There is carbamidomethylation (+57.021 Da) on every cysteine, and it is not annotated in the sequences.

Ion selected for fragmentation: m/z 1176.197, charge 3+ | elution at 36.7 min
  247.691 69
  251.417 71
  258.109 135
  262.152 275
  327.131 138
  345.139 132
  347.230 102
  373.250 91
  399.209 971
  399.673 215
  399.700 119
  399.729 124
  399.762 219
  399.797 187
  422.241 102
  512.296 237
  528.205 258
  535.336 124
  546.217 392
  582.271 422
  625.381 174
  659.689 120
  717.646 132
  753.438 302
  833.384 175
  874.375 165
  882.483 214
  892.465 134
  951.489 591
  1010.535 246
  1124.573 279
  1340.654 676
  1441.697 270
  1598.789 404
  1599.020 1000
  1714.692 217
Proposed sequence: [Acetyl]-SQSNSIDNTNSHSNDSINQTSENQEQLIHSR (confidence 0.90)
Modified residues: acetylation on the N-terminus; Formula: C138H220N48O61; Theoretical neutral mass: 3525.5589 Da; Intensity explained: 50%; Backbone bonds with an ion: 13 of 30; Protein match: CHCH domain-containing protein (A0A5K4F9B2); Residues: 2-32; Organism: Schistosoma mansoni; Order taken from the database: S1-Q2, N4-S5, I6-Q19, S21-E22, S30-R31
Peak annotations:
- 258.109: b2
- 262.152: y2
- 327.131: b3-18
- 345.139: b3
- 399.209: y3
- 512.296: y4
- 528.205: b5-18
- 546.217: b5
- 625.381: y5
- 753.438: y6
- 882.483: y7
- 1010.535: y8
- 1124.573: y9
- 1340.654: y11
- 1441.697: y12

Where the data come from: The sample originates from Schistosoma mansoni. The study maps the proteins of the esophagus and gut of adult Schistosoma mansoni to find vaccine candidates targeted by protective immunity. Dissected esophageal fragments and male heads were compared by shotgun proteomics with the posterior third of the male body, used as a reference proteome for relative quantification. The sample: material: esophageal fragment; time: adult, 45 days after mouse infection. The protease used was trypsin.